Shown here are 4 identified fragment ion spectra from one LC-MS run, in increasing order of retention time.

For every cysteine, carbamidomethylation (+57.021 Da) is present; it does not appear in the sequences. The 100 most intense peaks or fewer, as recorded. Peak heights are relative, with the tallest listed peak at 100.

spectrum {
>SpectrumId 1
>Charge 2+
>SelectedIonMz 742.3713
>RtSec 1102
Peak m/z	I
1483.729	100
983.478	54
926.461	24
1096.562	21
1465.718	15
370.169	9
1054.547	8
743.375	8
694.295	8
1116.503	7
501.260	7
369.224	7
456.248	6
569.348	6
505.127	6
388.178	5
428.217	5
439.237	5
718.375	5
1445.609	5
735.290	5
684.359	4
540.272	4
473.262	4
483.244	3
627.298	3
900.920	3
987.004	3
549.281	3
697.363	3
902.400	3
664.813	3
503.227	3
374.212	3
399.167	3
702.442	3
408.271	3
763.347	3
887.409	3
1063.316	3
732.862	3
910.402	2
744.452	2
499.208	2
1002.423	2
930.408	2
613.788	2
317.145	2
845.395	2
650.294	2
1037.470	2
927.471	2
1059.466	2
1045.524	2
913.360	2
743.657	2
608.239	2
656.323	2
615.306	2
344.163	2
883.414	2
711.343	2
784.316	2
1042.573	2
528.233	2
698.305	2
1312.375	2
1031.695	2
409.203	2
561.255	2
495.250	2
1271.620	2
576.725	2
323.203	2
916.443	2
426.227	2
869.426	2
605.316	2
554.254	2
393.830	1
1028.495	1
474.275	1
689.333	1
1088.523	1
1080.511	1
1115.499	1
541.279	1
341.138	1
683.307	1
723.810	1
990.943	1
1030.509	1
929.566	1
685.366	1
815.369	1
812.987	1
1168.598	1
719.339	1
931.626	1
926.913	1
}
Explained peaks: y3 (369.224), y4 (456.248), y5 (569.348), y6 (684.359), y8 (869.426), y9 (926.461), y10 (983.478), y11 (1096.562), b4 (317.145), b5 (388.178), b6 (501.260), b8 (615.306), b12 (1028.495), y8-H2O(2+) (426.227), y10-H2O(2+) (483.244), b5-H2O (370.169), b7-H2O (540.272), p (1483.729), b7-H2O isotope (541.279), y6 isotope (685.366), y9 isotope (927.471)
Proposed peptide: TGSAALGGGQDLSPPR [confident, 99%]
Modified residues: none; Intensity explained: 55%; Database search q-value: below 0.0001; Species: Periconia digitata

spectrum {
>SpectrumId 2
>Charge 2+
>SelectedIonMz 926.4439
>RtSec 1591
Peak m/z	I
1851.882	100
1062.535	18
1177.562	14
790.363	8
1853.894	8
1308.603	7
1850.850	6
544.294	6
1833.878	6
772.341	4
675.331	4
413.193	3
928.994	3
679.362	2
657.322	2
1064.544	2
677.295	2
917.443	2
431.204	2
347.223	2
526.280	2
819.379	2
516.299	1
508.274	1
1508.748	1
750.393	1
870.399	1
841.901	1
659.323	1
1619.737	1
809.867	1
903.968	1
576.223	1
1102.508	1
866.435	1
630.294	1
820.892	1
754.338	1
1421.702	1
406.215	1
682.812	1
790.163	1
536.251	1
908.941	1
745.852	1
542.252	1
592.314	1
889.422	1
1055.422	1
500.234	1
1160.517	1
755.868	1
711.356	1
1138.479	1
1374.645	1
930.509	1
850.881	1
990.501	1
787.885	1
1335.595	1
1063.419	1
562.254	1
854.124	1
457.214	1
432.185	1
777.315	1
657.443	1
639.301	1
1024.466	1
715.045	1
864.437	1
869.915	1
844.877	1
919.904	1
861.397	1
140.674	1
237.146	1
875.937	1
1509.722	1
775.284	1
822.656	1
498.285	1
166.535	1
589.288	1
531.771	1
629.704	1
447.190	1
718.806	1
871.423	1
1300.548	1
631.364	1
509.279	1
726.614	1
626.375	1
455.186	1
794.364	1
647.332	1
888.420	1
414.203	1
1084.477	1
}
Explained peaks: y3 (347.223), y7 (679.362), y8 (750.393), y9 (864.437), y11 (1062.535), y11(2+) (531.771), y12 (1177.562), y12(2+) (589.288), y13 (1308.603), y14 (1421.702), y14(2+) (711.356), y15 (1508.748), y16(2+) (819.379), y17(2+) (869.915), b4 (431.204), b5 (544.294), b6 (675.331), b7 (790.363), b10 (1102.508), y12-NH3 (1160.517), y15-H2O(2+) (745.852), y16-H2O (1619.737), y17-NH3(2+) (861.397), b4-H2O (413.193), b5-H2O (526.280), b6-H2O (657.322), b7-H2O (772.341), b10-H2O (1084.477), a5 (516.299), p-H2O(2+) (917.443), p (1851.882), int SIMD (447.190)
Proposed peptide: ITESIMDPTNASSSAISK [probable, 90%]
Modified residues: none; Intensity explained: 75%; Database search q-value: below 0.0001; Species: Periconia digitata

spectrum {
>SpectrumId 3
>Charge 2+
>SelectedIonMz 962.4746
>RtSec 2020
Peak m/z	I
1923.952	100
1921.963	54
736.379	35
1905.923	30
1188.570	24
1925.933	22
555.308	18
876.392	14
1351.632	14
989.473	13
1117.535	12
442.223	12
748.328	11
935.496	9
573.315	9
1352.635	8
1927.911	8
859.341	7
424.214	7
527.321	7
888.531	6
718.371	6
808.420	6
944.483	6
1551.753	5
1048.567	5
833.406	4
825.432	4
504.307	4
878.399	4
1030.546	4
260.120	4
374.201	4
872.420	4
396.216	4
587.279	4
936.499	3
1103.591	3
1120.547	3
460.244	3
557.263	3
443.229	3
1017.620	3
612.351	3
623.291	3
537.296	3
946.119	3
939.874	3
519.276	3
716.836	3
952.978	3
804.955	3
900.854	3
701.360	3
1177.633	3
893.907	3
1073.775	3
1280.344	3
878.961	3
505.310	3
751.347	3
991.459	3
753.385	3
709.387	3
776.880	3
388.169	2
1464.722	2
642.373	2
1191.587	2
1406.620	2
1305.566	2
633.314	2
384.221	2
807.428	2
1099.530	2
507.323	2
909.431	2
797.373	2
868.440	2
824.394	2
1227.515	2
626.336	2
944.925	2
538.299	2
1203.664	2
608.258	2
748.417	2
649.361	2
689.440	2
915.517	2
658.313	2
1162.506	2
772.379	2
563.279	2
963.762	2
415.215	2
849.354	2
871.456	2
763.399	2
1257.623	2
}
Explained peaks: y5 (633.314), y6 (748.328), y7 (876.392), y8 (989.473), y9 (1117.535), y10 (1188.570), y11 (1351.632), y12 (1464.722), y13 (1551.753), y15(2+) (868.440), b3 (260.120), b5 (460.244), b6 (573.315), b7 (736.379), b8 (807.428), b9 (935.496), b10 (1048.567), y9-H2O (1099.530), y14-NH3(2+) (824.394), b5-H2O (442.223), b6-H2O (555.308), b7-H2O (718.371), b10-H2O (1030.546), p (1923.952), b5-H2O isotope (443.229), b9 isotope (936.499), y11 isotope (1352.635)
Proposed peptide: STAISLYAQLQDEEDLK [confident, 99%]
Modified residues: none; Intensity explained: 51%; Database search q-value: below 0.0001; Species: Periconia digitata

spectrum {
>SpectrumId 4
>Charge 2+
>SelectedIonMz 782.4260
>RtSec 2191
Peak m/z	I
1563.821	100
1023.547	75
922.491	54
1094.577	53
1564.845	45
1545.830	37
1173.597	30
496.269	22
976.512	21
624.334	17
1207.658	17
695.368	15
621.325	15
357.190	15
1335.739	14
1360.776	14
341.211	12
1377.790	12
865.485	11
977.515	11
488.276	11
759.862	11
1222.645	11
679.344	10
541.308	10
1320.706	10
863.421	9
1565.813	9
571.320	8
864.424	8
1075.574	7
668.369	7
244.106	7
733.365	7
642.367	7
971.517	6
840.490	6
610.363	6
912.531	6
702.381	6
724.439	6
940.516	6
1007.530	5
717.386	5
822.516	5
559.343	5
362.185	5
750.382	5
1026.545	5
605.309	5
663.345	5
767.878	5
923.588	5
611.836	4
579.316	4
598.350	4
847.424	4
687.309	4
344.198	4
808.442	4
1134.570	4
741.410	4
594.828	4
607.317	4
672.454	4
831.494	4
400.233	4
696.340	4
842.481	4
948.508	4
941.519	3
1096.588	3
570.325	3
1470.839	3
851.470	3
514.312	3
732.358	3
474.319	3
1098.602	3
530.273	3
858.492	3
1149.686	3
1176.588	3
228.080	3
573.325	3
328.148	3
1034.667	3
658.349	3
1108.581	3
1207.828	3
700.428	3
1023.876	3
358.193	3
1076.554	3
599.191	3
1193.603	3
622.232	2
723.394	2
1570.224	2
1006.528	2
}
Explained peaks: y4 (496.269), y5 (624.334), y6 (695.368), y7 (808.442), y8 (865.485), y9 (922.491), y10 (1023.547), y11 (1094.577), y12 (1207.658), y14 (1377.790), b2 (244.106), b3 (357.190), b5 (541.308), b6 (642.367), b10 (940.516), y5-NH3 (607.317), y10-NH3 (1006.528), y11-H2O (1076.554), b9-H2O (851.470), b3 isotope (358.193), b10 isotope (941.519)
Proposed peptide: WGILATGGIAQTFTK [confident, 99%]
Modified residues: none; Intensity explained: 35%; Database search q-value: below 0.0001; Species: Periconia digitata

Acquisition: The sample comes from Periconia digitata. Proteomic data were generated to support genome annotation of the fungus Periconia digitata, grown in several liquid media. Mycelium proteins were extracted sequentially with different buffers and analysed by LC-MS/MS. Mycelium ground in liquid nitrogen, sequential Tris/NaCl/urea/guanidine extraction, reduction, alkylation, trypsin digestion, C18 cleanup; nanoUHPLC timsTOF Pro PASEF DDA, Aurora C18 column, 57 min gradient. The sample: strain: Y3 (CNCM I-4278); material: mycelium. Protease for the digest: trypsin. MS instrument: timsTOF Pro.